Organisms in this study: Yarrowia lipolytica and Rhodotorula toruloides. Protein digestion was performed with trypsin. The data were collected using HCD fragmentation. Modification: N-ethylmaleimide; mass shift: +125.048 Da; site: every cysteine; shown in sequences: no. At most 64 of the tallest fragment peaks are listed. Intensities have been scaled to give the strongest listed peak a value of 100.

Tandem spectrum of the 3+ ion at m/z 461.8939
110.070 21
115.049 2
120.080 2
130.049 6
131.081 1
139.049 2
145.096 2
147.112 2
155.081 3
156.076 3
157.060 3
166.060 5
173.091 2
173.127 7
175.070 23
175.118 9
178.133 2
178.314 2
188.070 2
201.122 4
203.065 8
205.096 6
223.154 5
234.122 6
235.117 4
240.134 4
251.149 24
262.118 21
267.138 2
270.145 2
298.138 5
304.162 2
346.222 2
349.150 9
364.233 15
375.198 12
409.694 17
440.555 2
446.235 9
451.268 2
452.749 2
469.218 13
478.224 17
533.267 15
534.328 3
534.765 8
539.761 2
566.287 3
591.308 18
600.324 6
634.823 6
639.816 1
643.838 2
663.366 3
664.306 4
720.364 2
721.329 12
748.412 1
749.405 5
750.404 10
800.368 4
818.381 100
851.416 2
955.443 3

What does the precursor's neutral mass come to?
It is 1382.660 Da, since (m/z − 1.00728) × 3 gives that value.

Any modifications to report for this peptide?
Nope.

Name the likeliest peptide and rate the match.
DSLLHPGMSAAER
Conf.: very strong, 99%
Alternative assignments: -

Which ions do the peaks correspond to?
110.070  imm. H
155.081  PG internal
173.127  SL-CO internal
175.070  a2
175.118  y1
201.122  SL internal
203.065  b2
223.154  LH-CO internal
235.117  HP internal
251.149  LH internal
267.138  y5++
298.138  b3-H2O
304.162  y2
364.233  LLH internal
375.198  y3
409.694  y8++
446.235  y4
451.268  SLLH internal
469.218  y9-H2O++
478.224  y9++
533.267  y5
534.765  y10++
566.287  b5
591.308  y11++
634.823  y12++
664.306  y6
720.364  b7
721.329  y7
800.368  y8-H2O
818.381  y8
955.443  y9

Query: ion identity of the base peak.
The peak at m/z 818.381 is assigned to y8, which represents the last 8 residues (PGMSAAER), charge 1+.